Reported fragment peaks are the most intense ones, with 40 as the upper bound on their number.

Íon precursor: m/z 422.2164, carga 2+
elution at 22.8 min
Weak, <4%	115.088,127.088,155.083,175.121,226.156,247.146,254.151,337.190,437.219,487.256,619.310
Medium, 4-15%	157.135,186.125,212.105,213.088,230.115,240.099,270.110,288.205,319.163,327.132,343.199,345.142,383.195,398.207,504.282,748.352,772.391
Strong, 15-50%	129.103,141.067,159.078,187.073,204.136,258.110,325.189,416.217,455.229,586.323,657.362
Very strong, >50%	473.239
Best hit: ADALGPDGK
ID confidence: confident
Alternatives: none in contention
Formula: C35H58N10O14 | Theoretical neutral mass: 842.4134 Da | Share of listed intensity explained: 76% | Backbone bonds with an ion: 7 of 8 | Protein's organism: Homo sapiens | Precursor neutral mass: 842.418 Da | Residues the ladder does not order: G8-K9
Marked peaks: int GP-28 at 127.088, y1-18 at 129.103, int GP at 155.083, a2 at 159.078, y2-18 at 186.125, b2 at 187.073, y2 at 204.136, int PD at 213.088, a3 at 230.115, b3-18 at 240.099, b3 at 258.110, int GPD at 270.110, y3 at 319.163, int GPDG at 327.132, int LGPD at 383.195, y4-18 at 398.207, y4 at 416.217, y5-18 at 455.229, y5 at 473.239, y6 at 586.323, y7 at 657.362, y8 at 772.391

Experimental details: This one is from Homo sapiens. MS2 fragmentation method: HCD.